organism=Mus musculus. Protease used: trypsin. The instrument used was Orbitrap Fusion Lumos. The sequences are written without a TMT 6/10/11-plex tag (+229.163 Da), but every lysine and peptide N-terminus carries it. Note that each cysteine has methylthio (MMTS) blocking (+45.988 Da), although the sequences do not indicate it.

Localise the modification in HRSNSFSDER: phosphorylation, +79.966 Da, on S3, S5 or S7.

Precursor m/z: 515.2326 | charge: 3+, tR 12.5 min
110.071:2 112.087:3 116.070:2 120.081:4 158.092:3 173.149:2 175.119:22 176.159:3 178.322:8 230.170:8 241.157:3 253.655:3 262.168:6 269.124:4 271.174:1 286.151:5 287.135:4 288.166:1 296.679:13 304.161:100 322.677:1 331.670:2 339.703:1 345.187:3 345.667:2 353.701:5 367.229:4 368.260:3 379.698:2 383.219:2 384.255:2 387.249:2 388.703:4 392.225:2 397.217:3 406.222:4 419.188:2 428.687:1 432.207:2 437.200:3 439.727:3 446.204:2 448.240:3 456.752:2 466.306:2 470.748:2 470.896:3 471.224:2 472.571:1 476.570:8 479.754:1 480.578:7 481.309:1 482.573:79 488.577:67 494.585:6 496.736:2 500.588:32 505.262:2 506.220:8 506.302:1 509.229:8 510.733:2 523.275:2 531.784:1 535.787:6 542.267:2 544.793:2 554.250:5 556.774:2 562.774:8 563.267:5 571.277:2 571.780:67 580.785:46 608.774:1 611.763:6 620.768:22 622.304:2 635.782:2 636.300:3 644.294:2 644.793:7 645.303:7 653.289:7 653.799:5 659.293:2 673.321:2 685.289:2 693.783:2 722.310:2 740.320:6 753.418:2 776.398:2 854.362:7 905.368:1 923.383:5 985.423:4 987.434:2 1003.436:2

HRS(ph)NSFSDER, with S3 as the site. The fragment evidence, b3(2+) at 345.667, y6 at 740.320 and y7 at 854.362, agrees with S3 but not with S5. Placement on S3 fits y4 at 506.220, y5 at 653.289 and y7 at 854.362; placement on S7 does not.

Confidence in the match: high, 99%
Peak labels:
mz,ion
110.07,Imm-H
112.09,Imm-R-NH3
120.08,Imm-F
158.09,y1-NH3
175.12,y1
230.17,cleaved tag
253.66,b2-NH3(2+)
262.17,b2(2+)
286.15,y2-H2O
287.14,y2-NH3
296.68,b3-H3PO4(2+)
304.16,y2
345.67,b3(2+)
353.70,b4-H3PO4(2+)
367.23,b1
397.22,b5-H3PO4(2+)
419.19,y3
437.20,b5-H2O(2+)
446.20,b5(2+)
470.75,b6-H3PO4(2+)
482.57,p-H3PO4(3+)
506.22,y4
506.30,b2-NH3
509.23,p-H2O(3+)
510.73,b6-H2O(2+)
554.25,b7-H2O(2+)
571.78,b8-H3PO4(2+)
611.76,b8-H2O(2+)
620.77,b8(2+)
636.30,b9-H3PO4(2+)
653.29,y5
685.29,b9(2+)
722.31,y6-H2O
740.32,y6
854.36,y7
923.38,y8-H3PO4